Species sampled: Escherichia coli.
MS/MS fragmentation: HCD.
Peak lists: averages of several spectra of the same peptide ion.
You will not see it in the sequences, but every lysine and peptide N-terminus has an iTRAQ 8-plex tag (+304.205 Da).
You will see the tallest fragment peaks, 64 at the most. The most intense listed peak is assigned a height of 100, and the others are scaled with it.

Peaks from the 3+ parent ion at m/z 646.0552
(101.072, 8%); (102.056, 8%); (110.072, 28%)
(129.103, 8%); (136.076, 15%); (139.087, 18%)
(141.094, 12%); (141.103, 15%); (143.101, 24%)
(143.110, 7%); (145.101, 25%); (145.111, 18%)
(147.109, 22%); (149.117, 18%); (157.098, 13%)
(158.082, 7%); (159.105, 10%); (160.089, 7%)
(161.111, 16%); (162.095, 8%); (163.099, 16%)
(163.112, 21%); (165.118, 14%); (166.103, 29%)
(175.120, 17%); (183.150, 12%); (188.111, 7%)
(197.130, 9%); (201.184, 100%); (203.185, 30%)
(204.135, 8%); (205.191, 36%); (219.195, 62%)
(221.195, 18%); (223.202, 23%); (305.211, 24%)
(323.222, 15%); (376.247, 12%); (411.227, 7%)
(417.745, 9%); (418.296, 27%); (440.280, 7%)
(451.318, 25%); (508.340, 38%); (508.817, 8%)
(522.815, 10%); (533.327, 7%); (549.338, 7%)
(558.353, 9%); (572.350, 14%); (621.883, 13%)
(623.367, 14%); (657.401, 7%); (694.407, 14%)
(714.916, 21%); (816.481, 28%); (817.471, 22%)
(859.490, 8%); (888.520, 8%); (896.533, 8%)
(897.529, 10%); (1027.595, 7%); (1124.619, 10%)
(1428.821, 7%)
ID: LMERPIVVAN[+0.9840]GK - 99%
Theoretical neutral mass: 1935.1437 Da | Share of listed intensity explained: 27% | Protein's organism: Escherichia coli | Residues the ladder does not order: E3-R4, P5-I6
Matched peaks: 102.056 immonium E, 305.211 cleaved tag, 417.745 b4²⁺, 418.296 b1, 451.318 y1, 508.340 y2, 522.815 b6²⁺, 549.338 b2, 572.350 b7²⁺, 621.883 b8²⁺, 623.367 y3, 657.401 b9²⁺, 694.407 y4, 714.916 b10²⁺, 816.481 b4-H2O, 817.471 b4-H2O iso1, 1027.595 b6-NH3, 1428.821 b10